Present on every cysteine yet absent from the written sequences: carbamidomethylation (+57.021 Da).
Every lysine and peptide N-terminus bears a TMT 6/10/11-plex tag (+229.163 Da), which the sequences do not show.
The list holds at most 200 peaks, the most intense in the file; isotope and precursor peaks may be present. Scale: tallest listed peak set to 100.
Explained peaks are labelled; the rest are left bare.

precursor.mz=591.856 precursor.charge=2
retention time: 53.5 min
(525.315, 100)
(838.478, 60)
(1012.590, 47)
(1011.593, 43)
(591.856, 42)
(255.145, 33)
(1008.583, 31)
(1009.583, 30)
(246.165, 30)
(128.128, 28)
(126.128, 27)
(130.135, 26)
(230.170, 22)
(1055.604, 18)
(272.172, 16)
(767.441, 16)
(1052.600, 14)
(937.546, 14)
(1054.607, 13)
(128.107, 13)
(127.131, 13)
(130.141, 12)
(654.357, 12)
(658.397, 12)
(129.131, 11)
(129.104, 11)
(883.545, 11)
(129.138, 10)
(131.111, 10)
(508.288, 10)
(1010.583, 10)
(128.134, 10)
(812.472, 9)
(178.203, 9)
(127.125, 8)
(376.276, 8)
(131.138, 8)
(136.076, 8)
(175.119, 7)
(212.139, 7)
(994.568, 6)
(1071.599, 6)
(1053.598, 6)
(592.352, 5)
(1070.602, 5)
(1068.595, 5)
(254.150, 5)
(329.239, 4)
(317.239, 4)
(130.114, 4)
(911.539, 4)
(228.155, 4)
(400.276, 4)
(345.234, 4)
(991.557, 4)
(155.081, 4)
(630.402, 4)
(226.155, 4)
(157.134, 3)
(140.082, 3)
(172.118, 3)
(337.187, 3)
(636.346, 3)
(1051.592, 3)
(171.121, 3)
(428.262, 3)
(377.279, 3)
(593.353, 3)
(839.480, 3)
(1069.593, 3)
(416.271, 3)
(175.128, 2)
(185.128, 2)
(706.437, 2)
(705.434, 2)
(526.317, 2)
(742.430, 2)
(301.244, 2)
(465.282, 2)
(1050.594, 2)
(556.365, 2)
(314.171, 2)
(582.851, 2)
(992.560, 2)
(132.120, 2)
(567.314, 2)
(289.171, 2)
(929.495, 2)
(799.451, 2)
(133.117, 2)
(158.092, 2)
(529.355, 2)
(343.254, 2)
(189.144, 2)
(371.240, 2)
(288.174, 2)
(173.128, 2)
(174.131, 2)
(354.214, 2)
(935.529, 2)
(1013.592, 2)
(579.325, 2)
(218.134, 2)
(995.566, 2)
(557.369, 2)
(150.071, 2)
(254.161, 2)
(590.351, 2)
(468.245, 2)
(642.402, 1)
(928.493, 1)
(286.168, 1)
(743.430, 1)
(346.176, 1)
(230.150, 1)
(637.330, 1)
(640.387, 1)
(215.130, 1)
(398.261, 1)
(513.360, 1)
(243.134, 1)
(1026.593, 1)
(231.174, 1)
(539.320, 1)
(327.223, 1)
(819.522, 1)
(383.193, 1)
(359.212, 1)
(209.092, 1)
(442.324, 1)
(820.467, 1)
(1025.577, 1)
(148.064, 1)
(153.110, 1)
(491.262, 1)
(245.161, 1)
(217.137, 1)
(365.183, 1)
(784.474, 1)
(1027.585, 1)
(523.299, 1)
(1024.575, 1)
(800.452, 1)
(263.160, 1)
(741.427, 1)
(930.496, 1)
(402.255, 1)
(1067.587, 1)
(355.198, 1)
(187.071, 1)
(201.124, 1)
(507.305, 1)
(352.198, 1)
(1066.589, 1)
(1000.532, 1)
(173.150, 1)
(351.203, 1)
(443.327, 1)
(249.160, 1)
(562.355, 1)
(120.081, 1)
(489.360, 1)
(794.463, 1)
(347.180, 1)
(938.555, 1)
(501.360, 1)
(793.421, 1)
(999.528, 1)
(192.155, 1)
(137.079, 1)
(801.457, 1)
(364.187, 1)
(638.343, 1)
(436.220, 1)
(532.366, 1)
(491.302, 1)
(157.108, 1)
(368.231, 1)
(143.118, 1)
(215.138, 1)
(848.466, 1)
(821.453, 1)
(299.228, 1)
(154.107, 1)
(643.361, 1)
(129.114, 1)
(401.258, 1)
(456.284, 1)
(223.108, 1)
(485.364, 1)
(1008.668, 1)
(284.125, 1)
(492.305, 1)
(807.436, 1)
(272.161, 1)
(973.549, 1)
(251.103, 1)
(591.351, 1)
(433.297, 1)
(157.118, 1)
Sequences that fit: no confident match
Precursor neutral mass: 1181.697 Da

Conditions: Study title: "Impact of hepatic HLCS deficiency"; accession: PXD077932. This sample is of Mus musculus origin. Sample conditions: run type: fraction series; material: liver; genotype: Hlcs floxed; time: 24 h fasted; tmt mix: eGFP-injected control and iCre-injected Hlcs liver knockout; fraction: 4. The protease here was trypsin. Recorded with HCD fragmentation (instrument: Orbitrap Fusion Lumos).